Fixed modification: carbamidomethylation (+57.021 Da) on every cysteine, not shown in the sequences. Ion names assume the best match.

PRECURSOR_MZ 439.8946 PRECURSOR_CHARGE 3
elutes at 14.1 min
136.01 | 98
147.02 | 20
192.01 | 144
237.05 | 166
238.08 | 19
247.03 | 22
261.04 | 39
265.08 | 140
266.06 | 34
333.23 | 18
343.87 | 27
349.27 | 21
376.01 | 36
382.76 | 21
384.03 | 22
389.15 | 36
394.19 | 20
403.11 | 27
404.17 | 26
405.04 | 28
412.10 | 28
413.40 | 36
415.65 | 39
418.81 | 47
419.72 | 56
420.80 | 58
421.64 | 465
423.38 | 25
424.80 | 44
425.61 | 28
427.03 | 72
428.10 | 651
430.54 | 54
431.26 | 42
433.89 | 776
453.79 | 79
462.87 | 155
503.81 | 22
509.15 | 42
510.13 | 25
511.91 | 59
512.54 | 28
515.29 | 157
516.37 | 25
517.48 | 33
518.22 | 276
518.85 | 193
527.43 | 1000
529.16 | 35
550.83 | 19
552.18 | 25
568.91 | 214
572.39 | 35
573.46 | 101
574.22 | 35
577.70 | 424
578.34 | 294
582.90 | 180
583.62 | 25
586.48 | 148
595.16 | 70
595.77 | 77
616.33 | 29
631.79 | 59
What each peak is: 147.02 y(1) | 462.87 y(7)^2 | 527.43 y(8)^2 | 577.70 y(9)^2 | 265.08 b(2) | 394.19 b(3) | 586.48 b(9)^2 | 568.91 y(9)-18^2 | 237.05 a(2) | 518.22 b(8)^2 or y(8)-18^2 | 433.89 parent-18^3 | 136.01 imm Y
Putative IDs:
- YTEFRSLHHK [secure]
Formula: C60H88N18O16
Calculated monoisotopic mass: 1316.6626 Da
Intensity explained: 47%
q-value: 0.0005
Neutral mass: 1316.662 Da
Order taken from the database: F4-H9

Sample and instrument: Recorded for this sample: run type: standard; material: synthetic tryptic peptide pool. These are CID spectra acquired on Orbitrap Fusion ETD. The fragment scans are low resolution (about ±0.5 m/z). No biological sample was used; the peptides were synthesised.